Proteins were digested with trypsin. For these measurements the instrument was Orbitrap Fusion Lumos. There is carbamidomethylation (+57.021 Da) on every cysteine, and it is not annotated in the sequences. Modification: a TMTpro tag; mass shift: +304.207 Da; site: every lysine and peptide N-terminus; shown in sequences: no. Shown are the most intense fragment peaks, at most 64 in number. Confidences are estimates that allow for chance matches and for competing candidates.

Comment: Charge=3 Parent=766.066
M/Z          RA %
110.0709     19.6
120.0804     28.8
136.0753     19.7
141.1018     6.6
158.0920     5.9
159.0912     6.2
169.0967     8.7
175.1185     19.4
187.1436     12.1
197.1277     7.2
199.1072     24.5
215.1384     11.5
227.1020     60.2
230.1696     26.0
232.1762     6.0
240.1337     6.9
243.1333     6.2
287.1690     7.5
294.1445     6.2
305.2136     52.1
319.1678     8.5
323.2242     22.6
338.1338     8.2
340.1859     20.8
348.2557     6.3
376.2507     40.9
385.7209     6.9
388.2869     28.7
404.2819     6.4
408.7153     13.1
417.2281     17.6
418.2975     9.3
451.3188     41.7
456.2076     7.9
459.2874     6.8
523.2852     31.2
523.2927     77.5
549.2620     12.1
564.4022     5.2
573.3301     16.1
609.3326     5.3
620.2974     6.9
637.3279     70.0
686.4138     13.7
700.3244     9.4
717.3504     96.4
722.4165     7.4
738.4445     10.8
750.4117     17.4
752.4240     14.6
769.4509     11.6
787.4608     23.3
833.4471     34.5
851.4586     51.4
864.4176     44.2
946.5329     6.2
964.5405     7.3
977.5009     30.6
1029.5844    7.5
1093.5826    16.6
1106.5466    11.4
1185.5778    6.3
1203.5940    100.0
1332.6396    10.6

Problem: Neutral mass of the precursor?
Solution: With 1.00728 as the proton mass, (m/z − 1.00728) × 3 = 2295.176 Da.

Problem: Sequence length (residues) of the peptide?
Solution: Its length is 18 residues.

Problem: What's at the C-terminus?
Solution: R (arginine).

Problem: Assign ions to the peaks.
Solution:
y1	175.1185
y5	549.2620
y6	620.2974
y7	717.3504
y8	864.4176
y9	977.5009
y10	1106.5466
y11	1203.5940
y12	1332.6396
b1	376.2507
b2	523.2852
b3	637.3279
b4	750.4117
b5	851.4586
b6	964.5405
b7	1093.5826
y1-NH3	158.0920
y7-NH3	700.3244
y11-H2O	1185.5778
b2-CH4SO	459.2874
b3-CH4SO	573.3301
b4-CH4SO	686.4138
b5-CH4SO	787.4608
b5-H2O	833.4471
b6-H2O	946.5329
b7-CH4SO	1029.5844
a1	348.2557
a3	609.3326
a4	722.4165
int PA-CO	141.1018
int PA	169.0967
int LT-CO	187.1436
int LT-H2O	197.1277
int EP-CO	199.1072
int LT	215.1384
int EP	227.1020
int PAA	240.1337
int LE	243.1333
int LEP	340.1859
int PAATD	456.2076
imm F	120.0804
intact tag	305.2136

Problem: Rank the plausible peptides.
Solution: AM[Oxidation]NLTLEPEIFPAATDSR
P(correct): 0.99